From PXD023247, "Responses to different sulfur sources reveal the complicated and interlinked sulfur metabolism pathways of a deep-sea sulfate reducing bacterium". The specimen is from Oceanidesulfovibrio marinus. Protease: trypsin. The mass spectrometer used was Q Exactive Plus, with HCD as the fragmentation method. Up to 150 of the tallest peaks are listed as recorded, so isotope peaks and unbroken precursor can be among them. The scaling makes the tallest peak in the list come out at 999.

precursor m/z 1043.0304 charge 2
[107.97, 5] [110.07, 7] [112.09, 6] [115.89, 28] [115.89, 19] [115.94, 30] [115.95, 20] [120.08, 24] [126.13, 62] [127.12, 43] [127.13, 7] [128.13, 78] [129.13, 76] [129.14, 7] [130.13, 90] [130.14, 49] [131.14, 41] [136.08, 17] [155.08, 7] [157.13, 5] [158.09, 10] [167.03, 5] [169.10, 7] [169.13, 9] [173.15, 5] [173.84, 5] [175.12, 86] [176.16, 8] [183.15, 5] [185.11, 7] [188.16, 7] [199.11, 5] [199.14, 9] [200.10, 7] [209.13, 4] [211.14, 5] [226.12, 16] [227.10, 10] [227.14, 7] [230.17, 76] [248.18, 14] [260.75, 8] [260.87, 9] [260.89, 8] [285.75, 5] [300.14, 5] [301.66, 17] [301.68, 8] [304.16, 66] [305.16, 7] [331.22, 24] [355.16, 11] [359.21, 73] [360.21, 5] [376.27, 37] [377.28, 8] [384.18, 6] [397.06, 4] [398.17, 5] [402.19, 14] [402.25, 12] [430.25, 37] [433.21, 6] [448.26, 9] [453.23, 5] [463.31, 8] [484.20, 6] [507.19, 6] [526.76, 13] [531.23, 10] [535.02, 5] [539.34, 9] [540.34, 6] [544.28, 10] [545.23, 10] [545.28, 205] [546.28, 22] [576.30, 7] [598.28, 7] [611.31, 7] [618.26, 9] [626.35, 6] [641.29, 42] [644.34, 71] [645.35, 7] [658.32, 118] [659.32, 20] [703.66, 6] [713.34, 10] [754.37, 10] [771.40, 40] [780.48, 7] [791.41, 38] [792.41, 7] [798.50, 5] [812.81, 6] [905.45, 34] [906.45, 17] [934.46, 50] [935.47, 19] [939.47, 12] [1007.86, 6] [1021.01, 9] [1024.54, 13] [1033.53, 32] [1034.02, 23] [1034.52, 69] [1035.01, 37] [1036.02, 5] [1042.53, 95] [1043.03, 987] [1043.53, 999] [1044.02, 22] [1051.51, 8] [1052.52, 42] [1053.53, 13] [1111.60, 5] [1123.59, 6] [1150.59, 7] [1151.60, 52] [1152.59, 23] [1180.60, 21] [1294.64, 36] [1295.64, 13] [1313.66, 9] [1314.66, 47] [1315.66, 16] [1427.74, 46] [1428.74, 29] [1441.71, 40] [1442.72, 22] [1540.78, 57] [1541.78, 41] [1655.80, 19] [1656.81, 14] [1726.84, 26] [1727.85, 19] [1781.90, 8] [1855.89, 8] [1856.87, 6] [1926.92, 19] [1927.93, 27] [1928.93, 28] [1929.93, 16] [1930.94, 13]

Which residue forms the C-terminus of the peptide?
Arginine [R].

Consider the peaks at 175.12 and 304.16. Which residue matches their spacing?
Spacing 129.04 -> glutamate (E), residue mass 129.04.

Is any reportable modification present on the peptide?
Yes, report a TMT 6/10/11-plex tag on the N-terminus and deamidation on N3.

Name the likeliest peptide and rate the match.
(+229.16)-EAN(+0.98)VFNFVYLPQEER
How sure: 0.99

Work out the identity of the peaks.
immonium R-NH3 112.09, immonium F 120.08, reporter 126.13, reporter 127.12, reporter 127.13, reporter 128.13, reporter 129.13, reporter 129.14, reporter 130.13, reporter 130.14, reporter 131.14, immonium Y 136.08, y1-NH3 158.09, y1 175.12, LP-CO internal 183.15, LP internal 211.14, PQ internal 226.12, cleaved tag 230.17, y2 304.16, y2 isotope 305.16, a1 331.22, PQE internal 355.16, b1 359.21, b1 isotope 360.21, a2 402.25, b2 430.25, y3 433.21, PQEE internal 484.20, b3 545.28, b3 isotope 546.28, y5-NH3 641.29, b4 644.34, b4 isotope 645.35, y5 658.32, y5 isotope 659.32, y6-NH3 754.37, y6 771.40, b5 791.41, b5 isotope 792.41, b6 905.45, b6 isotope 906.45, y7 934.46, y7 isotope 935.47, a7 1024.54, y8 1033.53, prec-NH3^2 1034.52, prec^2 1043.03, prec^2 isotope 1043.53, b7 1052.52, b7 isotope 1053.53, a8 1123.59, b8 1151.60, b8 isotope 1152.59, y9 1180.60, y10 1294.64, y10 isotope 1295.64, b9 1314.66, b9 isotope 1315.66, b10 1427.74, b10 isotope 1428.74, y11 1441.71, y11 isotope 1442.72, y12 1540.78, y12 isotope 1541.78, y13 1655.80, y13 isotope 1656.81, y14 1726.84, y14 isotope 1727.85, b13 1781.90

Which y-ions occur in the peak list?
y1, y2, y3, y5, y6, y7, y8, y9, y10, y11, y12, y13 and y14.

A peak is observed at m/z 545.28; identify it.
Assignment for m/z 545.28: b3, i.e. the first 3 residues (EAN), charge 1+.

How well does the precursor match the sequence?
By calculation the m/z is 1043.0282, which means an error of +2.2 ppm.